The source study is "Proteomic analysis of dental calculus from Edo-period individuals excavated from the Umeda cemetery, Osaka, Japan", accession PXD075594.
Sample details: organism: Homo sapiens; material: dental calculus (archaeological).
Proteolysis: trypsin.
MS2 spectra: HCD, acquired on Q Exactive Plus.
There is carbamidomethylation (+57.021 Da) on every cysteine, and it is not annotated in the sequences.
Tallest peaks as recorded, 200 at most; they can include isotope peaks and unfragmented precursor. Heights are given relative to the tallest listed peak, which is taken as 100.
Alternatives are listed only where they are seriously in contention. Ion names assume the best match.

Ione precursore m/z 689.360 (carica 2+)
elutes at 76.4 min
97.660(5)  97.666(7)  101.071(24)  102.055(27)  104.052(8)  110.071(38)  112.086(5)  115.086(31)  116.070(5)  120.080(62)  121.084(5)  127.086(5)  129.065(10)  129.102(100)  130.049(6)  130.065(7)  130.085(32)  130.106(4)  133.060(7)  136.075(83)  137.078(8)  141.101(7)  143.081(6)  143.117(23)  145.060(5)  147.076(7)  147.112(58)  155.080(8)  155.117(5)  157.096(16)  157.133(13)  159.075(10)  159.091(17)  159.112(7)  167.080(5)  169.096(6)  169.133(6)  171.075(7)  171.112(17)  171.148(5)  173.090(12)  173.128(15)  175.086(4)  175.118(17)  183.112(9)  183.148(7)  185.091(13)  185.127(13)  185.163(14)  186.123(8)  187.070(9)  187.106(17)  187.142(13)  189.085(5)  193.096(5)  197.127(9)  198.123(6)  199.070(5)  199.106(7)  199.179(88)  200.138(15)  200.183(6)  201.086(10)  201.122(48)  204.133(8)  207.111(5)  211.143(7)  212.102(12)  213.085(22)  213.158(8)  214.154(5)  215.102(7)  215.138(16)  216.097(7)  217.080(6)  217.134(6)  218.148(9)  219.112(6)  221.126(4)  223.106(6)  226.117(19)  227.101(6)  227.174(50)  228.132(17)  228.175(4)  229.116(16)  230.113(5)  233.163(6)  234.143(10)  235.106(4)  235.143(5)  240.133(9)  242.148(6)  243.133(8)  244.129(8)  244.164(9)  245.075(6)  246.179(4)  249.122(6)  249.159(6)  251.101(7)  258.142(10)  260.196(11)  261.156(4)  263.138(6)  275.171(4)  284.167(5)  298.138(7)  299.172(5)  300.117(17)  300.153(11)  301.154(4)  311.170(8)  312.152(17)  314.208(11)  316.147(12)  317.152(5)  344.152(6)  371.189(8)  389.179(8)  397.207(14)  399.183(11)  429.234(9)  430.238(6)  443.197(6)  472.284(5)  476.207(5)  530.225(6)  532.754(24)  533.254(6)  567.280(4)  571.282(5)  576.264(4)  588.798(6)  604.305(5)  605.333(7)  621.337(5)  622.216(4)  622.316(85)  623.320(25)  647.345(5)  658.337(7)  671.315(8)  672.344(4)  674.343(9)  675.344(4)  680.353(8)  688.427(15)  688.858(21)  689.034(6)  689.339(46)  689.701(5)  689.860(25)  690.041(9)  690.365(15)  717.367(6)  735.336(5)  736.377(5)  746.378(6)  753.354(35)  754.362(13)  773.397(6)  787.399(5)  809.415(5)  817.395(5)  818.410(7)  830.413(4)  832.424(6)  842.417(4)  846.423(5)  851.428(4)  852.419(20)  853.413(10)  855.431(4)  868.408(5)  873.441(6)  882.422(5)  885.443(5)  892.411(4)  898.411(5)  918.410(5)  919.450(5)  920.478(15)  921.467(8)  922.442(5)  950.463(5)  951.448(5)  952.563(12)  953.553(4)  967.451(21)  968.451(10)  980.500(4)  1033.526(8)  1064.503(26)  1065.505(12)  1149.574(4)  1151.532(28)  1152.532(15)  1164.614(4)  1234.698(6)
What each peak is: 147.112 [y1+]; 234.143 [y2+]; 397.207 [y3+]; 622.316 [y5+]; 753.354 [y6+]; 852.419 [y7+]; 967.451 [y8+]; 1064.503 [y9+]; 532.754 [y9++]; 1151.532 [y10+]; 227.174 [b2+]; 314.208 [b3+]; 129.102 [y1-H2O+]; 130.085 [y1-NH3+]; 604.305 [y5-H2O+]; 199.179 [a2+]; 680.353 [precursor-H2O++]; 300.117 [int(SPD)]; 312.152 [int(PDV)]; 389.179 [int(PQY)]; 399.183 [int(SPDV)]; 443.197 [int(PDVM)]; 101.071 [imm Q]; 104.052 [imm M]; 136.075 [imm Y]; 137.078 [imm Y M+1]; 200.183 [a2+ M+1]; 228.175 [b2+ M+1]; 533.254 [y9++ M+1]; 623.320 [y5+ M+1]; 754.362 [y6+ M+1]; 968.451 [y8+ M+1]; 1065.505 [y9+ M+1]; 1152.532 [y10+ M+1]
Interpretation: IISPDVMPQYSK
Conf.: confident
Monoisotopic mass: 1376.7010 Da
Share of listed intensity explained: 37%
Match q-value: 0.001
Residues whose order the peaks leave open: P8-Q9